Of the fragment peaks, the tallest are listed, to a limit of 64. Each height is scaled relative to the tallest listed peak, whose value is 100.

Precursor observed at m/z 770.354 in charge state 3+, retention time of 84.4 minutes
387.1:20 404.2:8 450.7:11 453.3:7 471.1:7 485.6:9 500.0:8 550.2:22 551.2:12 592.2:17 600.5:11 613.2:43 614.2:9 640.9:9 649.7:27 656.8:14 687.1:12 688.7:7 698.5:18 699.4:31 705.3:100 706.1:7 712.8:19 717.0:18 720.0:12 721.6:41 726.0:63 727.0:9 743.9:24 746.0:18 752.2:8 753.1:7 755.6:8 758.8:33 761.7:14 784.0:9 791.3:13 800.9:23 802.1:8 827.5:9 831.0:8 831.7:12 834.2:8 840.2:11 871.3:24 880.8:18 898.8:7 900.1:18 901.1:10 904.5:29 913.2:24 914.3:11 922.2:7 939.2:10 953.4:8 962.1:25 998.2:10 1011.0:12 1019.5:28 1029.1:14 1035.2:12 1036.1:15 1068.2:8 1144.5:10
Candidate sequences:
- (+229.16)-TAS(+79.97)ESNVYLNSFHYPDR - 45%
- (+229.16)-T(+79.97)ASESNVYLNSFHYPDR - 40%
- (+229.16)-TASES(+79.97)NVYLNSFHYPDR - 15%
The fragments leave the site open.
Source protein: Pleckstrin homology-like domain family B member 2 (Phldb2, Q8K1N2) | Residues: 974-990
Labelled peaks for the leading candidate:
* 387.1 = y3
* 550.2 = y4
* 687.1 = y5
* 831.7 = b13-H3PO4^2
* 834.2 = y6
* 962.1 = b14^2
* 998.2 = b7
* 1035.2 = y8
* 1068.2 = b16^2

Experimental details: Biological source: Mus musculus. Recorded for this sample: strain: Collaborative Cross strains (mixed in multiplex); material: liver; treatment: fasted 6 hours; extract: Fe-NTA phosphopeptide enrichment; multiplexed samples: male and female mice of 58 Collaborative Cross strains plus pooled reference. Proteolysis was carried out with trypsin. Precursors were fragmented using CID. Fragment m/z values are accurate only to about 0.5.